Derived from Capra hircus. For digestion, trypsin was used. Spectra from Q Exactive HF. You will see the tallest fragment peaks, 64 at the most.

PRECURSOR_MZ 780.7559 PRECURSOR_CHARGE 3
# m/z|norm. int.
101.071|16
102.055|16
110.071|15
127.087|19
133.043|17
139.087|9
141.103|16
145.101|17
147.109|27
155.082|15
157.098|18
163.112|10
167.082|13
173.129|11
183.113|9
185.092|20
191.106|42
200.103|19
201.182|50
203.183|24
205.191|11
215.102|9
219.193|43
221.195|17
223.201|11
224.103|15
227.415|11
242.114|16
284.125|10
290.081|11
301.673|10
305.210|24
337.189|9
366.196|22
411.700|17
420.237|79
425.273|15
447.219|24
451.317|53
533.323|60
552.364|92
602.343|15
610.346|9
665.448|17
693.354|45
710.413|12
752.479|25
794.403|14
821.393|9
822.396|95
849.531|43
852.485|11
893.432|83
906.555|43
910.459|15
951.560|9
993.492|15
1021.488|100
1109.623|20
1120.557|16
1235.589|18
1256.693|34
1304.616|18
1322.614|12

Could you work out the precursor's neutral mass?
2339.246 Da [(m/z − 1.00728) × 3].

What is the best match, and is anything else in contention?
[iTRAQ8plex]-DIC[Carbamidomethyl]EAQVNSLGPSITK[iTRAQ8plex] (99%)

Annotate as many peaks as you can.
imm(Q) (101.071) | imm(E) (102.055) | internal GP-CO (127.087) | imm(C(cam)) (133.043) | internal GP (155.082) | internal PS-CO (157.098) | internal PS-H2O (167.082) | internal PS (185.092) | internal AQ (200.103) | internal GPS-H2O (224.103) | internal GPS (242.114) | internal C[Carbamidomethyl]E (290.081) | cleaved tag (305.210) | b1 (420.237) | y5^2 (425.273) | y1 (451.317) | b2 (533.323) | y2 (552.364) | y9-NH3^2 (602.343) | y3 (665.448) | b3 (693.354) | y4 (752.479) | a4 (794.403) | b4 (822.396) | y5 (849.531) | b5 (893.432) | y6 (906.555) | a6 (993.492) | b6 (1021.488) | b7 (1120.557) | b9-NH3 (1304.616)

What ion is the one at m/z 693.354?
The identity of the m/z 693.354 peak is b3: the first 3 residues (DIC), charge 1+.

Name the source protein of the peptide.
Complement C3 (A0A8C2NUV4), residues 1092 to 1107; number of other genes with the same peptide: 9.

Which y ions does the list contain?
y1, y2, y3, y4, y5 and y6.

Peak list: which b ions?
b1, b2, b3, b4, b5, b6 and b7.